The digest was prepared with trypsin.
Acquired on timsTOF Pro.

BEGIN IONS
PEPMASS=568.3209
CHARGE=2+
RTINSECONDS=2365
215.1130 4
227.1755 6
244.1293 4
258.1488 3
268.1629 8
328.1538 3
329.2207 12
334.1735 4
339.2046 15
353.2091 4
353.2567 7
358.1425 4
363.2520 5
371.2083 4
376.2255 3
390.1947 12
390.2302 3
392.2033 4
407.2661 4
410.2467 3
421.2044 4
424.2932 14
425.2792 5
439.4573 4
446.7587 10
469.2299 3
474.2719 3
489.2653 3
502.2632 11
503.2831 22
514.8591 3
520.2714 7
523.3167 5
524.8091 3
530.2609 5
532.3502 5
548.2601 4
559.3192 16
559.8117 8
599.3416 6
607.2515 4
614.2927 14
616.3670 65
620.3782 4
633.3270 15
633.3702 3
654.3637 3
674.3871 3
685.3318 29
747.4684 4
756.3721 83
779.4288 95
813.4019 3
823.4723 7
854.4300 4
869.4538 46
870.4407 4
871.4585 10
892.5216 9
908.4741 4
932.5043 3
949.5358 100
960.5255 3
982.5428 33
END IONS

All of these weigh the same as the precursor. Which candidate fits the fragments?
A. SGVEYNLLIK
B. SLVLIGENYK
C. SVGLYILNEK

Option C: SVGLYILNEK.

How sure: almost certain
Labelled peaks:
390.1947: y3
503.2831: y4
616.3670: y5
779.4288: y6
892.5216: y7
446.7587: y7^2
949.5358: y8
524.8091: y9^2
244.1293: b3
520.2714: b5
633.3702: b6
258.1488: y2-18
599.3416: y5-17
932.5043: y8-17
339.2046: b4-18
502.2632: b5-18
559.3192: prec-18^2
559.8117: prec-17^2
227.1755: internal IL
334.1735: internal GLY
Further peaks fit a co-eluting peptide: GPIIAAEYFR (2+), giving y4 614.2927, y5 685.3318, y6 756.3721, y7 869.4538, y8 982.5428